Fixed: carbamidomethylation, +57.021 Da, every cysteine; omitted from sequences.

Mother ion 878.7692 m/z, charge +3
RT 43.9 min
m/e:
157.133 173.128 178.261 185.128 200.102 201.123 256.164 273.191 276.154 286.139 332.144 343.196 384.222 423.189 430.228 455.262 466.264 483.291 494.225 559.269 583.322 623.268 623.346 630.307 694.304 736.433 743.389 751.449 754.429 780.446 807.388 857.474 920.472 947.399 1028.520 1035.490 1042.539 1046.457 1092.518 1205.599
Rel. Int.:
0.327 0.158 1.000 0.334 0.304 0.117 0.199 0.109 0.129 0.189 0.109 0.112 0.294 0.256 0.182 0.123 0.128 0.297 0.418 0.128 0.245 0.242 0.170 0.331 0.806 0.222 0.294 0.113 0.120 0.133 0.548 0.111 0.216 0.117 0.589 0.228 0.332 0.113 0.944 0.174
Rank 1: AIAQVGTISANSDNSIGDIIAEAM(ox)EK
Posterior probability: 0.99
Molecular formula: C109H184N30O43S; Precursor mass error: +0.1 ppm; Bonds covered: 14 of 25; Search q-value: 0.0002; Observed mass: 2633.286 Da; Order not fixed by the main ion series: A1-I2, G6-S15, E25-K26
Assigned peaks:
157.133: a2
173.128: IS-CO internal
185.128: b2
200.102: AQ internal
201.123: IS internal
256.164: b3
276.154: y2
286.139: IGD internal
384.222: b4
423.189: y3
430.228: y4-CH4SO
466.264: b5-NH3
483.291: b5
494.225: y4
559.269: y5-CH4SO
623.268: y5
623.346: b7-H2O
630.307: y6-CH4SO
694.304: y6
736.433: b8-H2O
743.389: y7-CH4SO
807.388: y7
920.472: y8
1028.520: y10-CH4SO
1035.490: y9
1092.518: y10
1205.599: y11

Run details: The proteins were cleaved with trypsin. Tandem mass spectra were obtained on Orbitrap Fusion Lumos by means of HCD fragmentation.